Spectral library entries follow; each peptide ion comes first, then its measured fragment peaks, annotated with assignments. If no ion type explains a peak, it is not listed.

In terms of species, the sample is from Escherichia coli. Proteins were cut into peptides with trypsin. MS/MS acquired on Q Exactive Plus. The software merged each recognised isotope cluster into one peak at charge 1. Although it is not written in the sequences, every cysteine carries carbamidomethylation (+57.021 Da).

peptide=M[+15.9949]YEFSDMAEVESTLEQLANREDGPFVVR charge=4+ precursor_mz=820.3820
(102.055 19) (immonium E)
(104.053 6) (immonium M)
(120.081 34) (immonium F)
(175.119 16) (y1)
(201.087 10) (internal AE)
(201.123 16) (internal EV-CO)
(229.118 12) (internal EV)
(277.119 8) (internal EF)
(630.328 9) (y11^2+)
(674.396 20) (y6)
(789.275 9) (b6)
(920.310 5) (b7)
(991.342 8) (b8)
(1022.000 6) (y18-NH3^2+)
(1080.047 22) (y19^2+)
(1120.386 20) (b9)
(1188.606 10) (y10)
(1372.724 8) (y12)
(1500.794 26) (y13)
(1629.835 70) (y14)
(1742.918 43) (y15)
(1843.960 38) (y16)
(1930.996 100) (y17)
(2060.043 94) (y18)
(2288.141 16) (y20)
Confidence: 95%

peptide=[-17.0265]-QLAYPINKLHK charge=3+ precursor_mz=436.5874
(129.102 4) (y1-H2O)
(130.086 1) (y1-NH3)
(136.076 44) (immonium Y)
(147.113 5) (y1)
(183.149 9) (internal PI-CO)
(197.128 26) (a2)
(207.113 14) (b2-H2O)
(211.144 4) (internal PI)
(225.123 4) (b2)
(235.108 3) (internal AY)
(266.161 1) (y2-H2O)
(268.165 1) (a3)
(284.173 4) (y2)
(296.159 3) (b3)
(453.280 1) (internal PINK)
(566.365 1) (internal PINKL)
(639.391 13) (y5)
(703.423 4) (internal PINKLH)
(752.472 6) (y6)
(849.529 100) (y7)
(1012.595 13) (y8)
(1083.628 7) (y9)
Confidence: 99%

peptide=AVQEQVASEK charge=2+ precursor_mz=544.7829
(101.072 7) (immonium Q)
(129.103 100) (y1-H2O)
(143.118 74) (a2)
(171.112 33) (b2)
(363.186 11) (y3)
(434.224 16) (y4)
(459.734 6) (y8^2+)
(533.286 7) (y5)
(661.347 12) (y6)
(790.391 39) (y7)
(900.438 54) (y8-H2O)
(918.461 59) (y8)
Confidence: 99%

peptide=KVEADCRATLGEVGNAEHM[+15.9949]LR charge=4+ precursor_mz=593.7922
(102.056 3) (immonium E)
(110.072 2) (immonium H)
(175.120 2) (y1)
(228.171 2) (b2)
(443.715 2) (y7^2+)
(508.304 2) (y4-CH4SO)
(543.284 7) (b5)
(572.299 7) (y4)
(701.347 6) (y5)
(715.360 2) (b13^2+)
(743.870 3) (b14^2+)
(748.693 12) (y20^3+)
(772.377 6) (y6)
(836.413 6) (b16^2+)
(886.427 2) (y7)
(943.445 16) (y8)
(1330.646 16) (b12)
(1600.774 7) (b15)
(1829.882 27) (y16)
(2144.982 45) (y19)
(2244.047 20) (y20)
(2372.147 100) (parent)
Confidence: 99%

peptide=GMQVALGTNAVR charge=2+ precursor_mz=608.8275
(101.071 32) (immonium Q)
(161.074 11) (a2)
(175.119 9) (y1)
(189.070 9) (b2)
(317.127 45) (b3)
(416.195 7) (b4)
(505.792 22) (y10-H2O^2+)
(617.336 73) (y6)
(730.418 53) (y7)
(801.455 100) (y8)
(900.526 45) (y9)
Confidence: 99%